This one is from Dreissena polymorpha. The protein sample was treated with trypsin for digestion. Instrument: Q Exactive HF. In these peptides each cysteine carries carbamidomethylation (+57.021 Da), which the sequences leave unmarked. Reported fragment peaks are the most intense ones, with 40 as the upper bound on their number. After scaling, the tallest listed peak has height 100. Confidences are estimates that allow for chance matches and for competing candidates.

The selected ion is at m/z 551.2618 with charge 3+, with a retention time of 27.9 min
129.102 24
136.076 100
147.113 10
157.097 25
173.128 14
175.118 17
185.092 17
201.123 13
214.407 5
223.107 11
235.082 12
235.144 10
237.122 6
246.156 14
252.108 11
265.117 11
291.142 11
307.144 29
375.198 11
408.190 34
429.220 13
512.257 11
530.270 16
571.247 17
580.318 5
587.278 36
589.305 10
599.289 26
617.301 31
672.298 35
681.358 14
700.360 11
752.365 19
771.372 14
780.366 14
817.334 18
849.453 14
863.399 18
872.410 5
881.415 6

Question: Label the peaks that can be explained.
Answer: 147.113 y1 +K, 307.144 y2 +C, 408.190 y3 +T, 571.247 y4 +Y, 672.298 y5 +T, 771.372 y6 +V, 872.410 y7 +T, 429.220 b4, 530.270 b5 +T, 617.301 b6 +S, 780.366 b7 +Y, 881.415 b8 +T, 129.102 y1-18, 512.257 b5-18, 599.289 b6-18, 863.399 b8-18, 589.305 a6, 752.365 a7, 173.128 internal TV-28, 201.123 internal TV, 237.122 internal YT-28, 265.117 internal YT, 136.076 Y immonium

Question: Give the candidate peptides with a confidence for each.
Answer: RASNTSYTVTYTCK
Est. probability: 99%
Alternative assignments: -

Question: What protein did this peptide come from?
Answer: Filamin-A (DPMN_032751, A0A9D4RKE0), residues 811 to 824.

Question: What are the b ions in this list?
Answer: b4, b5, b6, b7 and b8.

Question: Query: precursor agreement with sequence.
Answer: Referenced to the computed m/z of 551.2630, the error is -2.2 ppm.

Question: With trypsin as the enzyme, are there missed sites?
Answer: Missed cleavage count: 1; located after R1.